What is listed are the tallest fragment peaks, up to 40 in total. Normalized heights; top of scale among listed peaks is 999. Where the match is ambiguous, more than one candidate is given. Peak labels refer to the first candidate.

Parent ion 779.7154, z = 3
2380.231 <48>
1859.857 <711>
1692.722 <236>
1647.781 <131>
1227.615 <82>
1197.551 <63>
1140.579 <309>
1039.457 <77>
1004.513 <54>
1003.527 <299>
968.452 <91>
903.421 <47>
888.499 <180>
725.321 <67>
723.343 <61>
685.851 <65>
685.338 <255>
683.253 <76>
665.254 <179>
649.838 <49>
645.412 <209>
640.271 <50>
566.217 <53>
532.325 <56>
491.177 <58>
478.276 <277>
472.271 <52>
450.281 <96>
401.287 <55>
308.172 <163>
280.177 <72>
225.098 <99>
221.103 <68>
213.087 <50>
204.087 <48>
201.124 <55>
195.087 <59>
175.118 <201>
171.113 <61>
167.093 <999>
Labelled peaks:
175.118 → y1 +R
401.287 → y3 +LL
532.325 → y4 +M
645.412 → y5 +I
888.499 → y7 +QD
1003.527 → y8 +D
1140.579 → y9 +H
1227.615 → y10 +S
649.838 → y11++ +A
685.338 → y12++ +A
1647.781 → y14 +YD
1859.857 → y16 +PD
171.113 → b2 +AV
478.276 → b4 +IH(cam)
968.452 → b8
1197.551 → b11 +AAS
725.321 → b13++ +HD
1692.722 → b15 +QD
903.421 → b16++ +I
450.281 → a4
213.087 → internal PD
225.098 → internal SH
280.177 → internal IH(cam)-CO
308.172 → internal IH(cam)
491.177 → internal PDYD
Suggested sequence: AVIH(cam)PDYDAASHDQDIMLLR
Estimated confidence: 0.55
Lower-ranked matches: (cam)-AVIHPDYDAASHDQDIMLLR (prob. 0.15); none of these (prob. 0.30)
The fragments leave the site open.

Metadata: The biological source of the sample is Homo sapiens. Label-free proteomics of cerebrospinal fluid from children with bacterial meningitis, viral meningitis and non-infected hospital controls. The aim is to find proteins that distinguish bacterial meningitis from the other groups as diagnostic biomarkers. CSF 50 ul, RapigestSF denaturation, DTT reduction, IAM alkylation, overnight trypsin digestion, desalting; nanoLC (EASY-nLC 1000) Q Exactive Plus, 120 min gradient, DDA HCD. The sample: material: cerebrospinal fluid. Digest: trypsin. Note that fragments of known charge are reported as if singly charged.